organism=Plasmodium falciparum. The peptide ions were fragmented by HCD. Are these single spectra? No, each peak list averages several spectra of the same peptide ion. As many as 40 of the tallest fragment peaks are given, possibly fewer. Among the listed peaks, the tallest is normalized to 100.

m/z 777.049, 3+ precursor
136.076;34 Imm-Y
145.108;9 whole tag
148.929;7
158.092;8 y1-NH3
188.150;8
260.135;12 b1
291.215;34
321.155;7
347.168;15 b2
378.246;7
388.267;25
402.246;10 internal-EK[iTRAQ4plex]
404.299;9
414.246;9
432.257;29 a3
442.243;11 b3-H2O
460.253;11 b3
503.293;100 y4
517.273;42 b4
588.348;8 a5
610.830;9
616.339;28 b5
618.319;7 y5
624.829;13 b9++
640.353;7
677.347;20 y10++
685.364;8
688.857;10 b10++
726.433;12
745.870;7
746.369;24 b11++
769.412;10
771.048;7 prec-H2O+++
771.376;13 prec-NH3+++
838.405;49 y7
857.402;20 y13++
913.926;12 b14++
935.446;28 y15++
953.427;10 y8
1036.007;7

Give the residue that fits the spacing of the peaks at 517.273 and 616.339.
For a gap of 99.066, the match is valine (V), with residue mass 99.068.

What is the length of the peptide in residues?
It contains 18 residues.

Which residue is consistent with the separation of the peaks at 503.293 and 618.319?
The peaks are 115.026 apart, matching aspartate (D) with residue mass 115.027.

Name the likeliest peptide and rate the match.
[iTRAQ4plex]-DSIGVC[Carbamidomethyl]AEK[iTRAQ4plex]QDGYDSLQR 0.99

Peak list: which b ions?
b1, b2, b3, b4, b5, b9, b10, b11 and b14.